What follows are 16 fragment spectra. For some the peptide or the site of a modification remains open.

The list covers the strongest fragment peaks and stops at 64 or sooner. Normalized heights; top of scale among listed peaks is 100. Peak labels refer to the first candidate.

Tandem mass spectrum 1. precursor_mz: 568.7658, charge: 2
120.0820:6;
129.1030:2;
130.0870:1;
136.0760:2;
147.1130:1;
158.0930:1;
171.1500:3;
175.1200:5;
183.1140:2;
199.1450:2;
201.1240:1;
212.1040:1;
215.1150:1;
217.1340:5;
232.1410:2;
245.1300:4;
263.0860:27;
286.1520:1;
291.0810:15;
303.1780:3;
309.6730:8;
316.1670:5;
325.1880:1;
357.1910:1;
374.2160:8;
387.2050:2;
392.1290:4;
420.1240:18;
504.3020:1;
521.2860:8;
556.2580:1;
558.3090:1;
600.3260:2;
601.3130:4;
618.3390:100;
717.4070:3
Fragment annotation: 175.1200 y1, 232.1410 y2, 303.1780 y3, 374.2160 y4, 521.2860 y5, 618.3390 y6, 309.6730 y6^2, 717.4070 y7, 291.0810 b2, 420.1240 b3, 158.0930 y1-NH3, 215.1150 y2-NH3, 286.1520 y3-NH3, 357.1910 y4-NH3, 601.3130 y6-NH3, 263.0860 a2, 392.1290 a3, 217.1340 int PF-CO, 245.1300 int PF, 316.1670 int PFA, 387.2050 int PFAA, 120.0820 immonium F
Candidate: C(pyrocam)FEVPFAAGR, likely, 75% / something unlisted, long shot, 25%
Precursor neutral mass: 1135.517 Da

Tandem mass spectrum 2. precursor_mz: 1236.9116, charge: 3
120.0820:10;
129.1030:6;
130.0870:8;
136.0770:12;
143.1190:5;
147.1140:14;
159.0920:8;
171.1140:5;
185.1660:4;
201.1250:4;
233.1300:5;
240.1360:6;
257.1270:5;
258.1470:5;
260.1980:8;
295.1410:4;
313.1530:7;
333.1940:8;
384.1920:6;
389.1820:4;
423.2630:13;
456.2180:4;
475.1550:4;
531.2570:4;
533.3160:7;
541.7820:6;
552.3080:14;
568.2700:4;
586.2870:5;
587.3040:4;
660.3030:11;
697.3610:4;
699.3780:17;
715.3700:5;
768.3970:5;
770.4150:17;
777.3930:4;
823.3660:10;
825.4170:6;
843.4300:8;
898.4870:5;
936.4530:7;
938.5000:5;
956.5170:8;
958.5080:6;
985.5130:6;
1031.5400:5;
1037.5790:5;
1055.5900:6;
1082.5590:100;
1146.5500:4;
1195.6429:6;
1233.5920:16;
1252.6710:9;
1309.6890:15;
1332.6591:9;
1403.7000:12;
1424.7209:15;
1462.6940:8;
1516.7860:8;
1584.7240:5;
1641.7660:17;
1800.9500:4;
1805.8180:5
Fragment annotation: 147.1140 y1, 260.1980 y2, 423.2630 y3, 552.3080 y4, 699.3780 y5, 770.4150 y6, 898.4870 y7, 985.5130 y8, 1082.5590 y9, 541.7820 y9^2, 1195.6429 y10, 1252.6710 y11, 1309.6890 y12, 1424.7209 y13, 1584.7240 y14, 1641.7660 y15, 171.1140 b2, 258.1470 b3, 587.3040 b6, 715.3700 b7, 843.4300 b8, 956.5170 b9, 1055.5900 b10, 129.1030 y1-H2O, 130.0870 y1-NH3, 240.1360 b3-H2O, 697.3610 b7-H2O, 825.4170 b8-H2O, 938.5000 b9-H2O, 1037.5790 b10-H2O, 143.1190 a2, 201.1250 int IS, 257.1270 int QQ, 295.1410 int PSQ-H2O, 313.1530 int PSQ, 384.1920 int PSQA, 531.2570 int PSQAF, 660.3030 int PSQAFE, 120.0820 immonium F, 136.0770 immonium Y
Candidate: GISLSEQQLVDC(cam)AGAFNNYGC(cam)N(deam)GGLPSQAFEYIK, near certain, 99%
Modifications: carbamidomethylation on C12, carbamidomethylation on C21 and deamidation on N22
Precursor mass error: +6.9 ppm
Precursor neutral mass: 3707.713 Da

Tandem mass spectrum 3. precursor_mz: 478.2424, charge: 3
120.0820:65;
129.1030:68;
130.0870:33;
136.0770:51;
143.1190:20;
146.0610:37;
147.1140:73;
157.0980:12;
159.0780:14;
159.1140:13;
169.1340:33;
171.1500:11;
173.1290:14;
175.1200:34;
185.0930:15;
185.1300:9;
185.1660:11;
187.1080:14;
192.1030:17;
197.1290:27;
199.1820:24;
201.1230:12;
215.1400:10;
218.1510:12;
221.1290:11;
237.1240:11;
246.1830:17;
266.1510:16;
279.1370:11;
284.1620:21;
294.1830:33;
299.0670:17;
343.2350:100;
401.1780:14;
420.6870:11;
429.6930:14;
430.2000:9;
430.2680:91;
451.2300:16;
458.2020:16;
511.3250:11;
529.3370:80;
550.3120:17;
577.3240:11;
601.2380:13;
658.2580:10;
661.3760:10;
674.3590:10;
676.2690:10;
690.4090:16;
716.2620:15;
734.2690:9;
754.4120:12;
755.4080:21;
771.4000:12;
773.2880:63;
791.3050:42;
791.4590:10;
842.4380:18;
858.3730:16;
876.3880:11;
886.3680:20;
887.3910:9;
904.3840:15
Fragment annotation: 147.1140 y1, 246.1830 y2, 343.2350 y3, 430.2680 y4, 529.3370 y5, 550.3120 y10^2, 734.2690 b5, 791.3050 b6, 904.3840 b7, 129.1030 y1-H2O, 130.0870 y1-NH3, 511.3250 y5-H2O, 601.2380 b4-H2O, 716.2620 b5-H2O, 773.2880 b6-H2O, 886.3680 b7-H2O, 876.3880 a7, 266.1510 int VSP-H2O, 284.1620 int VSP, 401.1780 int RED, 458.2020 int REDG
Candidate: DW(diox)REDGIVSPVK, very likely, 85% / something unlisted, long shot, 15%
Modifications: dioxidation on W2
Precursor mass error: +4.2 ppm
Precursor neutral mass: 1431.705 Da

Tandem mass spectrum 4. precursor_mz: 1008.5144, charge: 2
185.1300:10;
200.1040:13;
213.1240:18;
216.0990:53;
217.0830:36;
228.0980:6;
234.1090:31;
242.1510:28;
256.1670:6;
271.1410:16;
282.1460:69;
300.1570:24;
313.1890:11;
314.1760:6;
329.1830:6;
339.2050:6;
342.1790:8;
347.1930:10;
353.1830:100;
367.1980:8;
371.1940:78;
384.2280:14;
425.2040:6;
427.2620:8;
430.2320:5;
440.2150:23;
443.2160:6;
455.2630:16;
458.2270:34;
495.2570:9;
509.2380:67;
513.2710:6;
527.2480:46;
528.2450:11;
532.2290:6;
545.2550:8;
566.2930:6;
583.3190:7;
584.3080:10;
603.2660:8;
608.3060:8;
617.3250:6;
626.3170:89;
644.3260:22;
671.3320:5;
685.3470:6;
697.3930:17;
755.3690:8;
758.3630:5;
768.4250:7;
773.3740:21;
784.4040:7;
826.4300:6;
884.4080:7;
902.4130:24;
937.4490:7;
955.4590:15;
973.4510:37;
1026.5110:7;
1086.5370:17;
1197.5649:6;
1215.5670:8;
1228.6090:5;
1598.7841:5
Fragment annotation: 234.1090 y2, 347.1930 y3, 617.3250 y6, 213.1240 b2, 300.1570 b3, 371.1940 b4, 458.2270 b5, 545.2550 b6, 644.3260 b7, 773.3740 b8, 902.4130 b9, 973.4510 b10, 1086.5370 b11, 1215.5670 b12, 1598.7841 b16, 216.0990 y2-H2O, 217.0830 y2-NH3, 329.1830 y3-H2O, 671.3320 y7-NH3, 282.1460 b3-H2O, 353.1830 b4-H2O, 440.2150 b5-H2O, 527.2480 b6-H2O, 626.3170 b7-H2O, 755.3690 b8-H2O, 884.4080 b9-H2O, 1197.5649 b12-H2O, 185.1300 a2, 430.2320 a5, 200.1040 int AQ, 242.1510 int LQ, 256.1670 int AAL, 271.1410 int AQA, 313.1890 int IAQ, 342.1790 int AQAA, 384.2280 int IAQA, 443.2160 int EEAL
Candidate: (fo)-LASASSVEEALEIAQAALQS, very likely, 90%
Modifications: formylation on the N-terminus
Precursor mass error: +4.1 ppm
Precursor neutral mass: 2015.014 Da

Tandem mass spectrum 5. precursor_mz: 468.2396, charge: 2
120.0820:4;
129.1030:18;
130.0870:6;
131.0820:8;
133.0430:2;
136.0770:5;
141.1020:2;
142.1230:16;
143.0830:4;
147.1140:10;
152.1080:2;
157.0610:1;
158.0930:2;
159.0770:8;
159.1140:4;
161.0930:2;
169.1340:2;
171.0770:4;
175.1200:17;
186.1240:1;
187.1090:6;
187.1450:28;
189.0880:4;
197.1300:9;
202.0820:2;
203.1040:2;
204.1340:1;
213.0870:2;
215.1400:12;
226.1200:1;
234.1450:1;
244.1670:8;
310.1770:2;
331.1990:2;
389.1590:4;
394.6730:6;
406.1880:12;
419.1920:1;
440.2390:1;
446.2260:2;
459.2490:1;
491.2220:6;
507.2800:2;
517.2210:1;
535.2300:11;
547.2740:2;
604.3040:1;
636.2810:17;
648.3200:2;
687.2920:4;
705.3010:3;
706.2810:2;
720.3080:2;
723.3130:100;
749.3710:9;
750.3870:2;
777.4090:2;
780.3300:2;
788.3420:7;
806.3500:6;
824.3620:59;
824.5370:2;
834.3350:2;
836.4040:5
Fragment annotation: 147.1140 y1, 244.1670 y2, 331.1990 y3, 446.2260 y4, 547.2740 y5, 648.3200 y6, 749.3710 y7, 836.4040 y8, 187.1090 b2, 129.1030 y1-H2O, 130.0870 y1-NH3, 159.1140 a2
Candidate: VSTTTDSPK, very likely, 90%
Modifications: none
Precursor mass error: +4.2 ppm
Precursor neutral mass: 934.465 Da
Peptide ends: one end was not made by the enzyme

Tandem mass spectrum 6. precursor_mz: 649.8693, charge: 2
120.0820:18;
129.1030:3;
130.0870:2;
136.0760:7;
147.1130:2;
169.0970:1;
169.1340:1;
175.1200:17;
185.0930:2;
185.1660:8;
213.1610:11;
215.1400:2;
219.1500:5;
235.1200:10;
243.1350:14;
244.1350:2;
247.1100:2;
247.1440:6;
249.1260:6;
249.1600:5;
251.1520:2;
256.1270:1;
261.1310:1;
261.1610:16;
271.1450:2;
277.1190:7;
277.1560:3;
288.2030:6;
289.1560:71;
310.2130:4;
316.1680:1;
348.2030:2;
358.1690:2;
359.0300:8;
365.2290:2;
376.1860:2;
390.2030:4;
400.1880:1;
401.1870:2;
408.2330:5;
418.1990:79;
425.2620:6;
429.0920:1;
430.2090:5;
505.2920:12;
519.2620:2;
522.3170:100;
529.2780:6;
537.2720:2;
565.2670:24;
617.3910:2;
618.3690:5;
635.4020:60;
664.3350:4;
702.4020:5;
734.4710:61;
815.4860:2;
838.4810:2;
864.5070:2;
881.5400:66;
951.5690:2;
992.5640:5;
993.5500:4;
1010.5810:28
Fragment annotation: 175.1200 y1, 288.2030 y2, 425.2620 y3, 522.3170 y4, 635.4020 y5, 734.4710 y6, 881.5400 y7, 1010.5810 y8, 289.1560 b2, 418.1990 b3, 565.2670 b4, 664.3350 b5, 408.2330 y3-NH3, 505.2920 y4-NH3, 618.3690 y5-NH3, 864.5070 y7-NH3, 992.5640 y8-H2O, 993.5500 y8-NH3, 271.1450 b2-H2O, 400.1880 b3-H2O, 261.1610 a2, 390.2030 a3, 537.2720 a4, 185.1660 int VL-CO, 213.1610 int VL, 215.1400 int LE-CO, 219.1500 int FV-CO, 235.1200 int PH, 243.1350 int LE, 247.1440 int FV, 249.1260 int EF-CO, 251.1520 int HI, 277.1190 int EF, 310.2130 int VLP, 348.2030 int LPH, 376.1860 int EFV, 120.0820 immonium F
Candidate: (fo)-FLEFVLPHIR, very likely, 85% / something unlisted, long shot, 15%
Modifications: formylation on the N-terminus
Precursor mass error: +4.4 ppm
Precursor neutral mass: 1297.724 Da

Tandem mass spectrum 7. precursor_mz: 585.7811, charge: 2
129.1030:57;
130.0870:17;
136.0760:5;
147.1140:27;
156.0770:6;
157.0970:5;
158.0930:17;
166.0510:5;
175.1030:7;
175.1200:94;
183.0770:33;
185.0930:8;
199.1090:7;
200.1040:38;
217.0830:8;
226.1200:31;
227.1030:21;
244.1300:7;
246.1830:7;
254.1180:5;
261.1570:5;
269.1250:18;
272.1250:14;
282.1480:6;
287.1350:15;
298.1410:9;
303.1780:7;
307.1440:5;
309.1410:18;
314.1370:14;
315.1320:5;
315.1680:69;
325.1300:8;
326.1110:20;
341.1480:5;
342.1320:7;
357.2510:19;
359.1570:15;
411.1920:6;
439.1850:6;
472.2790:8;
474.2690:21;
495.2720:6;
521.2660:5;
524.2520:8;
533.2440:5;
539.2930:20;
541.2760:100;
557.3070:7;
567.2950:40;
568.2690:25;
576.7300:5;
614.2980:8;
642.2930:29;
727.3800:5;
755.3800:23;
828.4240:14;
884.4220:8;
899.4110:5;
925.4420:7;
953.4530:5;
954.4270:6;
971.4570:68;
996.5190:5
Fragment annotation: 175.1200 y1, 303.1780 y2, 642.2930 y5, 755.3800 y6, 884.4220 y7, 971.4570 y8, 200.1040 b2, 287.1350 b3, 158.0930 y1-NH3, 953.4530 y8-H2O, 954.4270 y8-NH3, 183.0770 b2-NH3, 269.1250 b3-H2O
Candidate: AQSELS(fo)SHQR, toss-up, 45% / AQSELSS(fo)HQR, toss-up, 45%
Precursor neutral mass: 1169.548 Da

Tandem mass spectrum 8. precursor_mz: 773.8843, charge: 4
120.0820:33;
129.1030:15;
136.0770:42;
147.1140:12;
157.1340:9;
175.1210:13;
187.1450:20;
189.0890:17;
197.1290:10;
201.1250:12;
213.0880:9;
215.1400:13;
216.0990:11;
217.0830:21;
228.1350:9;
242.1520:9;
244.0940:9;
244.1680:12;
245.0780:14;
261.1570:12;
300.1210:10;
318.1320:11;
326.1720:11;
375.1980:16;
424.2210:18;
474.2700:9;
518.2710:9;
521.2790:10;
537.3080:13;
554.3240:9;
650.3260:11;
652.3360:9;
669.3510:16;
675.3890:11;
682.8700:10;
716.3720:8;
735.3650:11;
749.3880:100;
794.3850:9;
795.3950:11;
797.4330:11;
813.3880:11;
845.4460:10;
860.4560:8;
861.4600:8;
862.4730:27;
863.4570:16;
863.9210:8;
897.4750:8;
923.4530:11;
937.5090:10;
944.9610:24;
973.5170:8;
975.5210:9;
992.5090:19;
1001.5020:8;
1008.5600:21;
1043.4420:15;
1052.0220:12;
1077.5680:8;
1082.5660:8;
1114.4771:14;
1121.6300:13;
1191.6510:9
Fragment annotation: 147.1140 y1, 521.2790 y4, 650.3260 y5, 813.3880 y6, 1043.4420 y8, 1114.4771 y9, 197.1290 b2, 675.3890 b7, 937.5090 b9, 1008.5600 b10, 1121.6300 b11, 129.1030 y1-H2O, 136.0770 immonium Y
Candidate: VPIPPGNVYAINEALSAEAAADDYETC(cam)LK picked at isotope +1, very likely, 90%
Modifications: carbamidomethylation on C27
Precursor neutral mass: 3091.508 Da (M+1 peak)

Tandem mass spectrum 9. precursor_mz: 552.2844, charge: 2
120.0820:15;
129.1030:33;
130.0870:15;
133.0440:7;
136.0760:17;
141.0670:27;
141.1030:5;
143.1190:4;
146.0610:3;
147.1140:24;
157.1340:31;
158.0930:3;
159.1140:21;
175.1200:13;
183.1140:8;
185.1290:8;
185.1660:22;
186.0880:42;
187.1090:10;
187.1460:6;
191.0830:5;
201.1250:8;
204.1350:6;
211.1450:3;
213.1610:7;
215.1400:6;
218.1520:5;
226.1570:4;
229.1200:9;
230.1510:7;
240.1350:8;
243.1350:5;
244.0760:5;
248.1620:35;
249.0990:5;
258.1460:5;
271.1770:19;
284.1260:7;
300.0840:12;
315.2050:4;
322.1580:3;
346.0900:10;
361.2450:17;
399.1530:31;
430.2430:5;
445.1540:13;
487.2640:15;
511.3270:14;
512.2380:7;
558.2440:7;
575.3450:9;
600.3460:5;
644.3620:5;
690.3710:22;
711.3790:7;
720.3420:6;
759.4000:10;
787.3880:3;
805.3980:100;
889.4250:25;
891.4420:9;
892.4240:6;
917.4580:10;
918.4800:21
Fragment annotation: 147.1140 y1, 248.1620 y2, 361.2450 y3, 575.3450 y5, 690.3710 y6, 805.3980 y7, 918.4800 y8, 186.0880 b3, 129.1030 y1-H2O, 130.0870 y1-NH3, 230.1510 y2-H2O, 787.3880 y7-H2O, 158.0930 a3, 346.0900 int DDS(fo)
Candidate: GGAIDDS(fo)VITK, very likely, 90%
Modifications: formylation on S7
Precursor mass error: +3.3 ppm
Precursor neutral mass: 1102.554 Da

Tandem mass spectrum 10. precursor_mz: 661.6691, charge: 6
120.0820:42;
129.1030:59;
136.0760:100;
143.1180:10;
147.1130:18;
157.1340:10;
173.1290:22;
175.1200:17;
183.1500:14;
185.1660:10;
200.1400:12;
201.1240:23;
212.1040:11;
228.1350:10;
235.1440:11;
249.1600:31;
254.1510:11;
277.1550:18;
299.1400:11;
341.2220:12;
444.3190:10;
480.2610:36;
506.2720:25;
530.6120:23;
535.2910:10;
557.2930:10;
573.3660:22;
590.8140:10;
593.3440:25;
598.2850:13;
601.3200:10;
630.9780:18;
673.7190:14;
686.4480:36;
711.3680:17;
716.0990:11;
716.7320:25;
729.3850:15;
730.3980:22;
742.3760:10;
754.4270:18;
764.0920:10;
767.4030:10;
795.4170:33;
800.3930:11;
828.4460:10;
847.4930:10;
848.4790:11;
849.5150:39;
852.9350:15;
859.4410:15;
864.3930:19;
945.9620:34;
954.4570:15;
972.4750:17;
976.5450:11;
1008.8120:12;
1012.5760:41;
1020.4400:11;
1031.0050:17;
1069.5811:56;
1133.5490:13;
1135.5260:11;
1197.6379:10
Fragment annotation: 175.1200 y1, 480.2610 y4, 593.3440 y5, 730.3980 y6, 859.4410 y7, 1069.5811 y9, 535.2910 y9^2, 1197.6379 y10, 795.4170 y14^2, 530.6120 y14^3, 852.9350 y15^2, 945.9620 y17^2, 630.9780 y17^3, 1031.0050 y19^2, 201.1240 b2, 601.3200 b6, 729.3850 b8, 828.4460 b9, 590.8140 y10-NH3^2, 254.1510 b3-H2O, 711.3680 b8-H2O, 173.1290 a2, 228.1350 int AGV, 249.1600 int IY-CO, 277.1550 int IY, 341.2220 int AGVI, 120.0820 immonium F, 136.0760 immonium Y
Candidate: ISALSEAGVIYVM(ox)THDSIGLGEDGPTHQPIEHIASFR picked at isotope +1, very likely, 90%
Modifications: oxidation on M13
Precursor neutral mass: 3963.971 Da (M+1 peak)

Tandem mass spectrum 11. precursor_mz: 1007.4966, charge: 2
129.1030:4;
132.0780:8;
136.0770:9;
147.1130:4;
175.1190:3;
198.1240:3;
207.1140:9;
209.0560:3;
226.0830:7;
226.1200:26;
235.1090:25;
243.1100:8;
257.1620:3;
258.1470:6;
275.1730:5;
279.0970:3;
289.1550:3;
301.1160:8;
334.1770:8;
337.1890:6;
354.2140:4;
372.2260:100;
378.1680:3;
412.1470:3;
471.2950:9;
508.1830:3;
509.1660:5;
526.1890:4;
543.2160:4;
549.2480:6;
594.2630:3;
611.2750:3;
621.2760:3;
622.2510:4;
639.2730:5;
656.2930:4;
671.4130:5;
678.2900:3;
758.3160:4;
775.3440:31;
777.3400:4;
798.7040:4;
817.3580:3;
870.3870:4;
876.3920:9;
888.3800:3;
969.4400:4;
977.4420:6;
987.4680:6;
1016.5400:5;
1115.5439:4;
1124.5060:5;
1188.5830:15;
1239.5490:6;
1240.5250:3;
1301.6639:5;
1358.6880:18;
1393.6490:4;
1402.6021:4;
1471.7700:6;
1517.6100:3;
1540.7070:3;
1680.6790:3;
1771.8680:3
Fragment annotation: 147.1130 y1, 275.1730 y2, 372.2260 y3, 471.2950 y4, 671.4130 y6, 1016.5400 y9, 1188.5830 y11, 1301.6639 y12, 1358.6880 y13, 1471.7700 y14, 1771.8680 y17, 243.1100 b2, 543.2160 b5, 129.1030 y1-H2O, 257.1620 y2-H2O, 258.1470 y2-NH3, 354.2140 y3-H2O, 226.0830 b2-NH3, 526.1890 b5-NH3, 639.2730 b6-NH3, 198.1240 int PQ-CO, 226.1200 int PQ, 301.1160 int QN(deam)G
Candidate: NQN(deam)GQLGLGDTEDSLVPQK, near certain, 98%
Modifications: deamidation on N3
Precursor mass error: +6.7 ppm
Precursor neutral mass: 2012.979 Da

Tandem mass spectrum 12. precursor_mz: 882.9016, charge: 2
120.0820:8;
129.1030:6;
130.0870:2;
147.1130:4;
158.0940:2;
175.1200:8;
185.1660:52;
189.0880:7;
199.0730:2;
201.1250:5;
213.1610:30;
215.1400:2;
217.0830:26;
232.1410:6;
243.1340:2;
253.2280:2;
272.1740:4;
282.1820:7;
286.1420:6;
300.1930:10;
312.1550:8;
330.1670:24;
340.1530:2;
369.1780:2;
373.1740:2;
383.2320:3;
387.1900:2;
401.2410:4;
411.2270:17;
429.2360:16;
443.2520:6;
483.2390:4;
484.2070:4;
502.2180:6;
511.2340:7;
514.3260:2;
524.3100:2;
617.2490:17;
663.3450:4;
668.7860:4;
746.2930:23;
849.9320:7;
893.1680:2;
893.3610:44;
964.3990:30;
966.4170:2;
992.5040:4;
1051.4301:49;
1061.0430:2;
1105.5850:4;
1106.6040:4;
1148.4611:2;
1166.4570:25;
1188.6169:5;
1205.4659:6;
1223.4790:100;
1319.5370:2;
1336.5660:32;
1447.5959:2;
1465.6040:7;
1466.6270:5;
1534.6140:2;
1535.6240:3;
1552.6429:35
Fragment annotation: 175.1200 y1, 232.1410 y2, 617.2490 y5, 746.2930 y6, 893.3610 y7, 964.3990 y8, 1051.4301 y9, 1166.4570 y10, 1223.4790 y11, 1336.5660 y12, 668.7860 y12^2, 1465.6040 y13, 1552.6429 y14, 213.1610 b2, 300.1930 b3, 429.2360 b4, 158.0940 y1-NH3, 502.2180 y4-H2O, 1205.4659 y11-H2O, 1319.5370 y12-NH3, 1447.5959 y13-H2O, 1535.6240 y14-NH3, 282.1820 b3-H2O, 411.2270 b4-H2O, 524.3100 b5-H2O, 185.1660 a2, 401.2410 a4, 189.0880 int SE-CO, 199.0730 int SE-H2O, 201.1250 int IS, 215.1400 int EL-CO, 217.0830 int SE, 243.1340 int EL, 286.1420 int LGD, 312.1550 int ISE-H2O, 330.1670 int ISE, 373.1740 int LGDS, 387.1900 int SELG, 443.2520 int ISEL, 120.0820 immonium F
Candidate: VISELGDSAFED(-h2o)QC(cam)GR, toss-up, 55% / something unlisted, toss-up, 45%
Precursor neutral mass: 1763.789 Da

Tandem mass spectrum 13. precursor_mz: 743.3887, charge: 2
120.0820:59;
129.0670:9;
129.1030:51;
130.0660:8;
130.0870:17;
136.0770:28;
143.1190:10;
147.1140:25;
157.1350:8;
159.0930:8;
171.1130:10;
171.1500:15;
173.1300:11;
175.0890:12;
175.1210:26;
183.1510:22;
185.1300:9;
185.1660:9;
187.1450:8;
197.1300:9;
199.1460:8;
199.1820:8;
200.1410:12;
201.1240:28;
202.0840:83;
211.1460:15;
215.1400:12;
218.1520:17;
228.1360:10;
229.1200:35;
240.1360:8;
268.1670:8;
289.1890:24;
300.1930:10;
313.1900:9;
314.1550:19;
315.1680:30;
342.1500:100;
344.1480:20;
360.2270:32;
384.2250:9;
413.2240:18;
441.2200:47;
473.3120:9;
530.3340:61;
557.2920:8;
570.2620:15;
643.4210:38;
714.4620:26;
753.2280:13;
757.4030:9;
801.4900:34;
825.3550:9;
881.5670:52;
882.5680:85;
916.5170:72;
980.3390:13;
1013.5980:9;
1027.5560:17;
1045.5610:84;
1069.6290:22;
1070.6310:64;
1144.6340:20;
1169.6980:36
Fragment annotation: 147.1140 y1, 218.1520 y2, 289.1890 y3, 360.2270 y4, 473.3120 y5, 530.3340 y6, 643.4210 y7, 714.4620 y8, 801.4900 y9, 916.5170 y10, 1045.5610 y11, 1144.6340 y12, 342.1500 b3, 441.2200 b4, 570.2620 b5, 129.1030 y1-H2O, 130.0870 y1-NH3, 200.1410 y2-H2O, 201.1240 y2-NH3, 1027.5560 y11-H2O, 825.3550 b8-H2O, 314.1550 a3, 413.2240 a4, 143.1190 int IG-CO, 157.1350 int AI-CO, 171.1130 int IG, 171.1500 int VV-CO, 185.1300 int AI, 199.1460 int VV, 229.1200 int VE, 313.1900 int GLAA, 344.1480 int VED
Candidate: C(pyrocam)VVVEDSAIGLAAAK, likely, 70% / something unlisted, long shot, 30%
Precursor neutral mass: 1484.763 Da

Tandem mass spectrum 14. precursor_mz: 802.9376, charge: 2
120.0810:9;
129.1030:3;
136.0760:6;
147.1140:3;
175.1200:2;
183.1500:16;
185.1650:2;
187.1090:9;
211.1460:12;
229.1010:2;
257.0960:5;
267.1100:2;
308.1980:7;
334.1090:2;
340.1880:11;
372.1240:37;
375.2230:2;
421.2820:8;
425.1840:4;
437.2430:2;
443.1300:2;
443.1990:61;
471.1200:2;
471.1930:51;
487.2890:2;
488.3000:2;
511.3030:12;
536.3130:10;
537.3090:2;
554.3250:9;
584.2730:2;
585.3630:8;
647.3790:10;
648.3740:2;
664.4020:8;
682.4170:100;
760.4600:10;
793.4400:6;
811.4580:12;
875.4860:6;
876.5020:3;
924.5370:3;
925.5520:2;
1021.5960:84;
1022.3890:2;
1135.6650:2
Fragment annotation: 147.1140 y1, 375.2230 y3, 585.3630 y5, 682.4170 y6, 811.4580 y7, 924.5370 y8, 1021.5960 y9, 511.3030 y9^2, 257.0960 b2, 372.1240 b3, 471.1930 b4, 584.2730 b5, 129.1030 y1-H2O, 664.4020 y6-H2O, 793.4400 y7-H2O, 229.1010 a2, 443.1990 a4, 183.1500 int IP-CO, 211.1460 int IP, 308.1980 int PPI, 340.1880 int PLE, 421.2820 int PPIL, 437.2430 int PLEP, 536.3130 int PPILD, 647.3790 int PLEPPI
Candidate: C(pyrocam)LDVIPLEPPILDK, likely, 75% / something unlisted, long shot, 25%
Precursor neutral mass: 1603.861 Da

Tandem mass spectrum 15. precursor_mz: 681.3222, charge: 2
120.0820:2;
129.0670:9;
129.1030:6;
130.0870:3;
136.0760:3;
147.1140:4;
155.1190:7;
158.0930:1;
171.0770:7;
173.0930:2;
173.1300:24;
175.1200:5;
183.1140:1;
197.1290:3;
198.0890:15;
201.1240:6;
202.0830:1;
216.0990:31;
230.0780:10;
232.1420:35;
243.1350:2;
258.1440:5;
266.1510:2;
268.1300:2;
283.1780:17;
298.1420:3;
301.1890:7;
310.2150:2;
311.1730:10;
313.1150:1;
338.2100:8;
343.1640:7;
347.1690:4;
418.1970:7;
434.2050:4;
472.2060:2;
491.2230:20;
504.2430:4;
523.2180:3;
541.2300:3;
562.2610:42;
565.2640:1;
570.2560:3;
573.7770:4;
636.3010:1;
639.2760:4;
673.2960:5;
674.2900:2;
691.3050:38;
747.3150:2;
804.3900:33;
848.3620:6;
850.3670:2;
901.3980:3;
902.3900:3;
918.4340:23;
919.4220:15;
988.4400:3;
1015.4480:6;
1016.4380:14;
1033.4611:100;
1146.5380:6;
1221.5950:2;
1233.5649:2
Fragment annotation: 175.1200 y1, 232.1420 y2, 347.1690 y3, 434.2050 y4, 491.2230 y5, 562.2610 y6, 691.3050 y7, 804.3900 y8, 919.4220 y9, 1033.4611 y10, 1146.5380 y11, 573.7770 y11^2, 129.0670 b2, 216.0990 b3, 158.0930 y1-NH3, 673.2960 y7-H2O, 902.3900 y9-NH3, 1015.4480 y10-H2O, 1016.4380 y10-NH3, 565.2640 y11-NH3^2, 198.0890 b3-H2O, 311.1730 b4-H2O, 541.2300 b6-NH3, 173.1300 int SI-CO, 183.1140 int SI-H2O, 201.1240 int SI, 202.0830 int NN(deam)-CO, 230.0780 int NN(deam), 243.1350 int LE, 343.1640 int INN(deam), 472.2060 int NN(deam)LE
Candidate: GASINN(deam)LEAGSDGR, toss-up, 60% / GASIN(deam)NLEAGSDGR, toss-up, 40%
Precursor neutral mass: 1360.630 Da

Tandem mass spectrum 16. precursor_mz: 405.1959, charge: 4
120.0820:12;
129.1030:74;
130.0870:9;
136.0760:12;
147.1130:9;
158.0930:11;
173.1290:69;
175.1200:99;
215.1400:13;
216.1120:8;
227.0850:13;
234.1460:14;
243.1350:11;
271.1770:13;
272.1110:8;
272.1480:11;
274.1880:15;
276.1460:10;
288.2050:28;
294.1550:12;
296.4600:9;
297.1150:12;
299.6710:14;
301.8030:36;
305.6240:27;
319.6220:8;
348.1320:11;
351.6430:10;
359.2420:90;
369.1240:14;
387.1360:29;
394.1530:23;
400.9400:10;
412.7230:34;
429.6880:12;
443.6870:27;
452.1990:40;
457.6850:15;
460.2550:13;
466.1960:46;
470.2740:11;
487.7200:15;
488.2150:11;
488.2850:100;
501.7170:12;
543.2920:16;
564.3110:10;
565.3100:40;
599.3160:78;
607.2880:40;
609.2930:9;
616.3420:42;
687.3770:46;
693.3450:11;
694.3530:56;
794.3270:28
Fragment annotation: 175.1200 y1, 288.2050 y2, 359.2420 y3, 488.2850 y4, 616.3420 y5, 687.3770 y6, 412.7230 y7^2, 272.1110 b2, 387.1360 b3, 319.6220 b5^2, 348.1320 b6^2, 794.3270 b7, 466.1960 b8^2, 501.7170 b9^2, 158.0930 y1-NH3, 271.1770 y2-NH3, 470.2740 y4-H2O, 599.3160 y5-NH3, 299.6710 y5-H2O^2, 369.1240 b3-H2O, 457.6850 b8-NH3^2, 400.9400 parent-NH3^4, 294.1550 int HGV
Candidate: C(pyrocam)KDNHGVHAQEALR, likely, 70% / something unlisted, long shot, 30%
Precursor neutral mass: 1616.754 Da

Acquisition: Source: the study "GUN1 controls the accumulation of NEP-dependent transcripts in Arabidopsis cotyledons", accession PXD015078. The sample was sourced from Arabidopsis thaliana. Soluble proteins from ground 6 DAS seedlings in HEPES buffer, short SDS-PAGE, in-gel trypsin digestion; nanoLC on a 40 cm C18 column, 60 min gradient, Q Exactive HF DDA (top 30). Proteins were subjected to digestion with trypsin.